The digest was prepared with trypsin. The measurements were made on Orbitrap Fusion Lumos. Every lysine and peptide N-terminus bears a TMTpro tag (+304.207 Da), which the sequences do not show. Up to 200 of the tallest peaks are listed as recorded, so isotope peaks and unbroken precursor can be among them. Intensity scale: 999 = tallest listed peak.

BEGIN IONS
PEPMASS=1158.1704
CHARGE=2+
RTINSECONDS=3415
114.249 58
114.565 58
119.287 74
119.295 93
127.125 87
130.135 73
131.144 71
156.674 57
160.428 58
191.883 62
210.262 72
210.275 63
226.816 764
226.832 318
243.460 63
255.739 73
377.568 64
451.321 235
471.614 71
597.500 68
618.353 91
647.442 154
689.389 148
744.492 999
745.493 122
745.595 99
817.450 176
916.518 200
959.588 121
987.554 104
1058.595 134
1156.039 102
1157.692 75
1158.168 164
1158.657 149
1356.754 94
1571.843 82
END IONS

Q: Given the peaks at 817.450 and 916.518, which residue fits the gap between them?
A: Measured gap 99.068 versus residue mass 99.068: a match to valine (V).

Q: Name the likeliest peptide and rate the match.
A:
#1 AQNAQVAAGQLGGTPPVK, probability 0.99

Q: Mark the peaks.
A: y(4) 744.492, y(1) 451.321, b(6) 916.518, b(5) 817.450, parent^2 1158.168, y(3) 647.442, b(4) 689.389, b(8) 1058.595, y(4) M+1 745.493, y(7) 959.588, b(7) 987.554, b(11) 1356.754, b(3) 618.353, reporter ion 127.125, b(14) 1571.843, reporter ion 130.135, reporter ion 131.144

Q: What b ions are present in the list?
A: b3, b4, b5, b6, b7, b8, b11 and b14.

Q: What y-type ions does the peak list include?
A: y1, y3, y4 and y7.

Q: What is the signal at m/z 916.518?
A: m/z 916.518 is labelled b(6), which refers to the first 6 residues (AQNAQV), charge 1+.